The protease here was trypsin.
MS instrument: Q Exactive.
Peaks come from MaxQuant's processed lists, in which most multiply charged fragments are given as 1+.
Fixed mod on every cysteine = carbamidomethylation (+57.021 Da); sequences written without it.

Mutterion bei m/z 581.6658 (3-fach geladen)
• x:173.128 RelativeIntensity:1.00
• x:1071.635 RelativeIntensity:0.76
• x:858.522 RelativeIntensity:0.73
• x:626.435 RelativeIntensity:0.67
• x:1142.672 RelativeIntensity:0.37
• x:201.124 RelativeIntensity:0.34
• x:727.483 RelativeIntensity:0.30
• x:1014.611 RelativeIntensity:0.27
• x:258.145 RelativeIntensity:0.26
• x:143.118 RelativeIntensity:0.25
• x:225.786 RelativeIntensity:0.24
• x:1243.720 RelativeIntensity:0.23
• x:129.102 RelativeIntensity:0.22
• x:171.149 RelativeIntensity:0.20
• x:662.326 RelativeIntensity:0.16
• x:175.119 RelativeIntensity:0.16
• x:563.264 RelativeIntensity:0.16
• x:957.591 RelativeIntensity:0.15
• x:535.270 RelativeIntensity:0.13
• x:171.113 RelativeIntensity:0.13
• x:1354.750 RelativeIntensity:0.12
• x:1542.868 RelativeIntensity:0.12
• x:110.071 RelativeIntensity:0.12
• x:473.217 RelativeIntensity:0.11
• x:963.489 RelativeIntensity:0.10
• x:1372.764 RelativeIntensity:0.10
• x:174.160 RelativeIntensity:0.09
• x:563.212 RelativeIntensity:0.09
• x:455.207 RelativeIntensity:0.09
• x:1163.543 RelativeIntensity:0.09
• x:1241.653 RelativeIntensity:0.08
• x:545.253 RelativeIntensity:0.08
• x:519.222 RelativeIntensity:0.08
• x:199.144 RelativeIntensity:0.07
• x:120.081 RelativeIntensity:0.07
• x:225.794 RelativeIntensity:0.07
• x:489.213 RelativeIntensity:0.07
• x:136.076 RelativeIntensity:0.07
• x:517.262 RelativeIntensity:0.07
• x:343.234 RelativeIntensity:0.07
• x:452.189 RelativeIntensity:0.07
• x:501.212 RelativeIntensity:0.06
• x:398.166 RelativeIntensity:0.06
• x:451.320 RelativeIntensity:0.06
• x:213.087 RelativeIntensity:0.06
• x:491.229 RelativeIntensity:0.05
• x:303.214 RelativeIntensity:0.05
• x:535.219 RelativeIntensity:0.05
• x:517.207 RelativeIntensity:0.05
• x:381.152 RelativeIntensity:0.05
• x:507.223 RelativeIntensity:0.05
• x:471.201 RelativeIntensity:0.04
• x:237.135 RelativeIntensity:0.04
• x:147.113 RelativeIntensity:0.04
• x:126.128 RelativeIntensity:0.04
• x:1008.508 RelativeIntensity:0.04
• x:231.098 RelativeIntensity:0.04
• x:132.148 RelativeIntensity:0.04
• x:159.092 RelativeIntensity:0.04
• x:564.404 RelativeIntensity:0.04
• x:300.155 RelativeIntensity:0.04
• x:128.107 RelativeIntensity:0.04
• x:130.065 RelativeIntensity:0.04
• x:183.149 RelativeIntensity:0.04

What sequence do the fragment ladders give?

Precursor at m/z 581.6658 and 3+, hence neutral mass 1741.976 Da.

y-ion series, C-terminus onward, starting at 19.018 (water plus a proton):
y1 175.119: +156.101 = R
y2 303.214: +128.095 = K
y(n) 626.435: +323.221 = a stretch of undetermined residues
y(n) 727.483: +101.048 = T
y(n) 858.522: +131.039 = M
y(n) 957.591: +99.069 = V
y(n) 1014.611: +57.020 = G
y(n) 1071.635: +57.024 = G
y(n) 1142.672: +71.037 = A
y(n) 1243.720: +101.048 = T
y(n) 1372.764: +129.044 = E
y(n) 1542.868: +170.104 = a gap that could be A + V, or G + L/I
Delta (MH+ - last y): 200.11 = a gap that could be L/I + S, or T + V

From a start of one proton (1.007), the b ions read from the N-terminal end:
b2 201.124: +200.117 = a gap that could be L/I + S, or T + V
b3 258.145: +57.021 = G

Between the cleavages of b 258.145 and y 1372.764, by the precursor mass: 113.08 = L/I

Combined: [200.117 Da]GLETAGGVMT[323.221 Da]KR. These steps give only the mass of each gap. I and L are not distinguished.

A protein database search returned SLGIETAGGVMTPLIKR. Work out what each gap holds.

SL weighs 200.116, for the gap of 200.117.
PLI weighs 323.221, for the gap of 323.221.
Calculated mass 1741.976 Da; observed 1741.976 Da.

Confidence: almost certain
Peak labels:
mz,ion
143.118,int(LG-CO)
171.113,int(LG)
173.128,a2+
175.119,y1+
201.124,b2+
213.087,int(ET-H2O)
231.098,int(ET)
258.145,b3+
300.155,int(GIE)
303.214,y2+
626.435,y5+
727.483,y6+
858.522,y7+
957.591,y8+
1014.611,y9+
1071.635,y10+
1142.672,y11+
1243.720,y12+
1354.750,y13-H2O+
1372.764,y13+
1542.868,y15+